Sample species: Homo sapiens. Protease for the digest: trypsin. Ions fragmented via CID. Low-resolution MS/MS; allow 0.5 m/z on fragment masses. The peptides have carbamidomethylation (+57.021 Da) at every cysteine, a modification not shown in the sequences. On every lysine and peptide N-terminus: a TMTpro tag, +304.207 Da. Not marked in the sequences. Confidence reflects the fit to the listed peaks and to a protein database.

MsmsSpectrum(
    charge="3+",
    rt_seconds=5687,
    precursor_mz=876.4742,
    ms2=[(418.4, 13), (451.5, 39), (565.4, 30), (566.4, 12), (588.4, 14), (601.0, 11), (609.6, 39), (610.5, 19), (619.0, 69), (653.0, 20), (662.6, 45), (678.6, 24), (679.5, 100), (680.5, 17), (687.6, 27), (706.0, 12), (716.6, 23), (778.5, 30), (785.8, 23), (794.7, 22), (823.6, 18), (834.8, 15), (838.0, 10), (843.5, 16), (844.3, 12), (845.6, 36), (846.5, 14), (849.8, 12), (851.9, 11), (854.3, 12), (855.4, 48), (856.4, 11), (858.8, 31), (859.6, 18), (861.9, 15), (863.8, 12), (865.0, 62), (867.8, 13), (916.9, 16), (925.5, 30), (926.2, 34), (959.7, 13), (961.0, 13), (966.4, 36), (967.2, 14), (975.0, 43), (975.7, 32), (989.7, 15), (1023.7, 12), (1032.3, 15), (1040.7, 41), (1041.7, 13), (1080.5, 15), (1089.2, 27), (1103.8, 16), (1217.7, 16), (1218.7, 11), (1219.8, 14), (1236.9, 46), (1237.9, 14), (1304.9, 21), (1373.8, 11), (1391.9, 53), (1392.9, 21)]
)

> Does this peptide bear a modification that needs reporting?
No modification to report.

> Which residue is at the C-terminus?
Lysine, written K.

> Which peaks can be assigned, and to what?
y1 +K = 451.5; y2 +N = 565.4; y3 +N = 679.5; y4 +V = 778.5; y6 +DF = 1040.7; y8 +PV = 1236.9; y8 2+ = 619.0; y9 2+ +S = 662.6; y10 2+ +S = 706.0; y13 2+ +SNN = 863.8; b1 +L = 418.4; b3 +GL = 588.4; b4 +Q = 716.6; b5 +E = 845.6; b7 +GS = 989.7; b8 +N = 1103.8; b9 +N = 1217.7; b9 2+ = 609.6; b10 +S = 1304.9; b10 2+ = 653.0; b11 +S = 1391.9; b13 2+ +PV = 794.7; b16 2+ +DFV = 975.0; b17 2+ +N = 1032.3; b18 2+ +N = 1089.2; y8-NH3 = 1219.8; b11-H2O = 1373.8; b11-H2O 2+ = 687.6; b13-H2O 2+ = 785.8; b16-H2O 2+ = 966.4; y5 or b15 2+ = 925.5; y2 M+1 = 566.4; y3 M+1 = 680.5; b5 M+1 = 846.5; y6 M+1 = 1041.7; b9 M+1 = 1218.7; y8 M+1 = 1237.9; b11 M+1 = 1392.9

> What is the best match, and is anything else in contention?
  LGLQEGSNNSSPVDFVNNK (99%)